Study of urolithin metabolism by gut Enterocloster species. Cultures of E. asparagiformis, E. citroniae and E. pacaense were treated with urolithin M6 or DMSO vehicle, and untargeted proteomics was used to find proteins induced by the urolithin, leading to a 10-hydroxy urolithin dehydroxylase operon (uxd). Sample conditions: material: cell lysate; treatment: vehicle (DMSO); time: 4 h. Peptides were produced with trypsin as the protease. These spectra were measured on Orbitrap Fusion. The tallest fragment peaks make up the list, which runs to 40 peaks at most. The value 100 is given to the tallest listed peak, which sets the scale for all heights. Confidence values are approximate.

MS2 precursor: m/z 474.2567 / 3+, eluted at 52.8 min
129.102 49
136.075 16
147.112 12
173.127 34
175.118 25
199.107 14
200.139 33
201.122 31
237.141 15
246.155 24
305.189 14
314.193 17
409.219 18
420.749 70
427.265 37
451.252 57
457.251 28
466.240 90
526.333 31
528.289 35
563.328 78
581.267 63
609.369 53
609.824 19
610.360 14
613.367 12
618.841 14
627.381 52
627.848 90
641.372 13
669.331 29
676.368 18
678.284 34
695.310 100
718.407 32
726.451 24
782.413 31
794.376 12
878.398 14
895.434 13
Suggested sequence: KGQIVTVNDGYAR - firm, 99%
Mods: none
Chemical formula: C61H101N19O20
Theoretical neutral mass: 1419.7470 Da
Precursor error: +0.9 ppm
Intensity explained: 58%
Bonds covered: 9 of 12
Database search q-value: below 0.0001
Neutral mass: 1419.748 Da
Order not fixed by the main ion series: K1-I4
Peak annotations: 136.075 is immonium Y, 173.127 is internal-VT-CO, 175.118 is y1, 201.122 is internal-VT, 246.155 is y2, 305.189 is b6-H2O^2, 314.193 is b6^2, 409.219 is y3, 420.749 is b8^2, 427.265 is b4, 466.240 is y4, 526.333 is b5, 581.267 is y5, 609.369 is b6-H2O, 610.360 is b6-NH3, 627.381 is b6, 678.284 is y6-NH3, 695.310 is y6, 726.451 is b7, 794.376 is y7, 878.398 is y8-NH3, 895.434 is y8
Probable co-eluting peptide: RAPEGTGIIAGGPAR, 3+, precursor 474.93. Ions: 457.251 is y5, 528.289 is y6, 641.372 is y7, 669.331 is b7, 782.413 is b8